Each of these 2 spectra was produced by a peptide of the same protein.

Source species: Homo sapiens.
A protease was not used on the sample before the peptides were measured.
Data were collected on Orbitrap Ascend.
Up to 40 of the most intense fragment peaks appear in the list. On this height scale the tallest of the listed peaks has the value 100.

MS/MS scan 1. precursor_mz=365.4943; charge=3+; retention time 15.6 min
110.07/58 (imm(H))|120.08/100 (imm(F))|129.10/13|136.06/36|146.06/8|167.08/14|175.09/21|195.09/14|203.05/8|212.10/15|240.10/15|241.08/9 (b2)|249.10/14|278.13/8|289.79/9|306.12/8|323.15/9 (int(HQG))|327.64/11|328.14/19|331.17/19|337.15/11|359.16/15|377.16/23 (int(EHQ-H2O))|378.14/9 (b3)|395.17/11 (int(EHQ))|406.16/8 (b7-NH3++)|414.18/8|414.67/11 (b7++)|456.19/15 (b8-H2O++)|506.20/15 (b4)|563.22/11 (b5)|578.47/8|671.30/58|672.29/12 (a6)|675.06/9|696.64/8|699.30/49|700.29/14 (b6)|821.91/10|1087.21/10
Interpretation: (-17.03)-QEHQGHQTF
Probability: 98%
Other possibilities: none in contention

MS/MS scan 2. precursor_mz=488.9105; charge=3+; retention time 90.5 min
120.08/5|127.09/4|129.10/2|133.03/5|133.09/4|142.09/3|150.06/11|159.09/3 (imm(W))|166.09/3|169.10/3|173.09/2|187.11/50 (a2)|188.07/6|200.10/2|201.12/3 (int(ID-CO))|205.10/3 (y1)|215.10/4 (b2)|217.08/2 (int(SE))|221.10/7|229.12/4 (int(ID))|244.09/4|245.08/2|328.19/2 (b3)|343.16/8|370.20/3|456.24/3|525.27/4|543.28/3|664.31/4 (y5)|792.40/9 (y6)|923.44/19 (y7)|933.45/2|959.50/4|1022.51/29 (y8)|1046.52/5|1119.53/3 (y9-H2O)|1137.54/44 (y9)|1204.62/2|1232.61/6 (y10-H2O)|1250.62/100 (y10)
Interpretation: DVIDVMKRSESW
Probability: 99%
Other possibilities: none in contention

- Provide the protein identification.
  E3 ubiquitin-protein ligase TRIM22 (TRIM22, Q8IYM9).

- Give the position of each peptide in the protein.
  QEHQGHQTF (123-131), DVIDVMKRSESW (251-262).

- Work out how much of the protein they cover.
  Sequence coverage is 4% (21 of 498 residues).